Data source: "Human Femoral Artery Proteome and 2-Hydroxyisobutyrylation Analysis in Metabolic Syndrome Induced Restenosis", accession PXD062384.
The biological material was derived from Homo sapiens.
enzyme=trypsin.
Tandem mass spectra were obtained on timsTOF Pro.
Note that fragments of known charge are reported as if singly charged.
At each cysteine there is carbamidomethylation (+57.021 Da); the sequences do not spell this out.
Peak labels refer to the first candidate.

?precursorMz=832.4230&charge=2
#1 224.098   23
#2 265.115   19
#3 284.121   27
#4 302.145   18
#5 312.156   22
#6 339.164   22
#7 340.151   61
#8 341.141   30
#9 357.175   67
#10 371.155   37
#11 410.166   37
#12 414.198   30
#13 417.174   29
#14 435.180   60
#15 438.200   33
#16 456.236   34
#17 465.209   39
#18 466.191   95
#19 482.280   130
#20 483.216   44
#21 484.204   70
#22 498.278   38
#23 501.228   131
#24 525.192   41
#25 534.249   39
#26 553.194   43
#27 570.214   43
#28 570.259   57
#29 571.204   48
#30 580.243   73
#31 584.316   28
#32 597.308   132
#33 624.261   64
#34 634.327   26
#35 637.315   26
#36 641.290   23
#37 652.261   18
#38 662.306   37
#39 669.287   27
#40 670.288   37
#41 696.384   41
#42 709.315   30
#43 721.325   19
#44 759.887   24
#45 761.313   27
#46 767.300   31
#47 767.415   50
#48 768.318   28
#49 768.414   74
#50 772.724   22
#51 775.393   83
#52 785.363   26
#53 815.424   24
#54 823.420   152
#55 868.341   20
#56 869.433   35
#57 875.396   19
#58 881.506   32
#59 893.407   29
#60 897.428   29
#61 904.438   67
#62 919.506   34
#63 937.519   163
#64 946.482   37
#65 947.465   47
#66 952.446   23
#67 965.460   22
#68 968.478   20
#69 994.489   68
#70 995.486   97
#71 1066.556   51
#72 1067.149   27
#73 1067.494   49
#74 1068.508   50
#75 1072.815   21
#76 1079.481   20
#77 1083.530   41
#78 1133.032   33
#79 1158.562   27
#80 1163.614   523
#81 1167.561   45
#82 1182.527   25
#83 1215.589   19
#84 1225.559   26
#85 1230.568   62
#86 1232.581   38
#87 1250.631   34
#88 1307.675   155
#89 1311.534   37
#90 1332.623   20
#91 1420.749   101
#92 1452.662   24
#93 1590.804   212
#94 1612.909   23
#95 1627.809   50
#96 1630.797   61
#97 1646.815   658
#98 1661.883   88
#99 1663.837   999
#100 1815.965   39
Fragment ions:
- 482.280: y4
- 597.308: y5 +D
- 696.384: y6 +V
- 767.415: y7 +A
- 937.519: y9 +GI
- 1066.556: y10 +E
- 1163.614: y11 +P
- 1250.631: y12 +S
- 1307.675: y13 +G
- 1420.749: y14 +L
- 357.175: b3 +QDL
- 414.198: b4 +G
- 501.228: b5 +S
- 897.428: b9
- 919.506: y9-18
- 759.887: y15-17^2
- 339.164: b3-18
- 340.151: b3-17
- 483.216: b5-18
- 484.204: b5-17
- 709.315: b7-18
- 869.433: a9
- 823.420: precursor-18^2
- 1663.837: precursor
- 284.121: int. PEG
- 371.155: int. GSPE
Best hit: QDLGSPEGIAVDHLGR
Match confidence: confident
Not ruled out: -
Modified residues: none
Formula: C70H114N22O25
Error: -0.7 ppm
Cleavages seen: 10 of 15
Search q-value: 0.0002
Protein: Nidogen-1 (NID1, P14543)
Taxon: Homo sapiens
Precursor neutral mass: 1662.831 Da
Order taken from the database: Q1-D2, G8-I9, H13-R16